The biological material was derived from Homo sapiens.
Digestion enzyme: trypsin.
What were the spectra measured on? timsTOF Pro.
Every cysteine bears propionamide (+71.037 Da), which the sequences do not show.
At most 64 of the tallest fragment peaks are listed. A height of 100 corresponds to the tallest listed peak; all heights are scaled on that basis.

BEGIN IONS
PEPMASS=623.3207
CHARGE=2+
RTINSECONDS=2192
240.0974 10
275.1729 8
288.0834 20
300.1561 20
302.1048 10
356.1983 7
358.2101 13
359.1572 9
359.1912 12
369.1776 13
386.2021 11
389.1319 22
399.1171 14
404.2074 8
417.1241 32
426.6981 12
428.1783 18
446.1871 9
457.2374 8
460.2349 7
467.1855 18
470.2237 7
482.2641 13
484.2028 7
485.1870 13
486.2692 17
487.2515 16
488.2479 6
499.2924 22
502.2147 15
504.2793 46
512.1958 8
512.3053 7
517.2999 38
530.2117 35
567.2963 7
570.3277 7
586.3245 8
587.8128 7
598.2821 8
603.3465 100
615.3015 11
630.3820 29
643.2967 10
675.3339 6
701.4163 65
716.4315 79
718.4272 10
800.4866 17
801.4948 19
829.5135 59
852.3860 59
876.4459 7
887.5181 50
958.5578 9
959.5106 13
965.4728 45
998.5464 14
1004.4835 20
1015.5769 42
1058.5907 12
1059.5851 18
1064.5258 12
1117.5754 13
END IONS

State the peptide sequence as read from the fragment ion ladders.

The precursor ion (m/z 623.3207, charge 2+) has a neutral mass of 1244.627 Da.

The y series goes from the C-terminus, and its starting value is water plus a proton (19.018):
y 504.2793: +485.2615 = an unread stretch
y 603.3465: +99.0672 = V
y 716.4315: +113.0850 = L/I
y 829.5135: +113.0820 = L/I
y 958.5578: +129.0443 = E
y 1015.5769: +57.0191 = G
From the final y ion to the full peptide (MH+): 230.06 = maybe D + D

b ladder, starting at 1.007 for a proton, read from the N-terminus:
b 288.0834: +287.0761 = an unread stretch
b 417.1241: +129.0407 = E
b 530.2117: +113.0876 = L/I
b 643.2967: +113.0850 = L/I

So far the sequence reads [230.06 Da]GELLV[485.2615 Da], with masses in place of the unread parts. Read L as L or I.

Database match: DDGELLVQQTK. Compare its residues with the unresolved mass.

DD weighs 230.054, for the gap of 230.06.
QQTK weighs 485.260, for the gap of 485.2615.
Peptide mass: 1244.625 Da (calculated).

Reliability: confident, 99%
Peak annotations: b3 = 288.0834 | int. GEL = 300.1561 | y3-H2O = 358.2101 | y3-NH3 = 359.1912 | a4 = 389.1319 | b4-H2O = 399.1171 | b4 = 417.1241 | y4-H2O = 486.2692 | y4-NH3 = 487.2515 | y9-H2O^2 = 499.2924 | a5 = 502.2147 | y4 = 504.2793 | b5-H2O = 512.1958 | b5 = 530.2117 | y5-NH3 = 586.3245 | y5 = 603.3465 | a6 = 615.3015 | b6 = 643.2967 | y6 = 716.4315 | y7 = 829.5135 | y8 = 958.5578 | y9-NH3 = 998.5464 | y9 = 1015.5769